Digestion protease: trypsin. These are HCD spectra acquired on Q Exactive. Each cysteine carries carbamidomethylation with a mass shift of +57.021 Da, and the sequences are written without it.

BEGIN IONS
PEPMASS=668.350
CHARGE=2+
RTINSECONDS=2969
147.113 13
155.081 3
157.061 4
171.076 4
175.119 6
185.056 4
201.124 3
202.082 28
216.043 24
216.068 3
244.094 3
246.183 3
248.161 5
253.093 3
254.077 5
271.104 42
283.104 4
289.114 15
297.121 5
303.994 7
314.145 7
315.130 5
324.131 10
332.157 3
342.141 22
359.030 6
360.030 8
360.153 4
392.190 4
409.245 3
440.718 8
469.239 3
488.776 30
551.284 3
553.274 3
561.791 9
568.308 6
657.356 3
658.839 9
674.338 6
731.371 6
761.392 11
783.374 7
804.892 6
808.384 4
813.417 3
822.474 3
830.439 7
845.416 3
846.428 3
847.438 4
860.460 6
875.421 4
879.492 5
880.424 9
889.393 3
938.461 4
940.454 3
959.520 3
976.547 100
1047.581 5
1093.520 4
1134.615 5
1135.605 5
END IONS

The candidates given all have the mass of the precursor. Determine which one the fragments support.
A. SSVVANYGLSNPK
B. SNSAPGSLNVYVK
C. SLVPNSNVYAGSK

The answer is B. How many b and y ions does each candidate match? 1 for A, 12 for B and 2 for C.

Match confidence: 0.99
Interpreted peaks:
147.113 → y1+
155.081 → internal PG
185.056 → b2-NH3+
201.124 → internal SL
202.082 → b2+
246.183 → y2+
271.104 → b3-H2O+
289.114 → b3+
332.157 → a4+
342.141 → b4-H2O+
360.153 → b4+
409.245 → y3+
469.239 → internal PGSLN
488.776 → y9++
568.308 → internal PGSLNV
822.474 → y7+
879.492 → y8+
959.520 → y9-NH3+
976.547 → y9+
1047.581 → y10+
1134.615 → y11+